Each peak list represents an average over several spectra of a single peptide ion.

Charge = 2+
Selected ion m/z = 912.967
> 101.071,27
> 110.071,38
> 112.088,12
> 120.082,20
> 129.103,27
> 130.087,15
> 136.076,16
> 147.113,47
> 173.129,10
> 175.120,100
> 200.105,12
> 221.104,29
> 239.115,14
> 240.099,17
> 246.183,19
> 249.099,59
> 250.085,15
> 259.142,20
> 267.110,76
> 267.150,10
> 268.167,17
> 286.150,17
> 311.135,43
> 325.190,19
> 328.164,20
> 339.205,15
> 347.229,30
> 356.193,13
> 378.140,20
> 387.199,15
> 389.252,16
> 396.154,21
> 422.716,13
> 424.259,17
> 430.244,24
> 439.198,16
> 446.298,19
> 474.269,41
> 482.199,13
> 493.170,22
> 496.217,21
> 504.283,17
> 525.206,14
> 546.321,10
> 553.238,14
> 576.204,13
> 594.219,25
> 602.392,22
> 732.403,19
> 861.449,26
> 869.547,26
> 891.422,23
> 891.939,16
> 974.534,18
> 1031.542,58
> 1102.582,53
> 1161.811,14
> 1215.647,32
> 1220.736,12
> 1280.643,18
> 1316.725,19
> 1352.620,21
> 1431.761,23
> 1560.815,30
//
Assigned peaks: y1 147.113, y2 246.183, y3 347.229, y4 446.298, y6 602.392, y9 869.547, b3 311.135, b4 439.198, b5 496.217, b6 553.238, y1-H2O 129.103, y1-NH3 130.087, imm. Q 101.071
Ranked matches:
#1 Q[-17.0265]AQQGGQQM[+15.9949]PAVGVVTVK | 99%
Intensity explained: 21%
Bonds covered: 10 of 17
Taxon: Escherichia coli

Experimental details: Sample from Escherichia coli. Note that fragmentation was by HCD.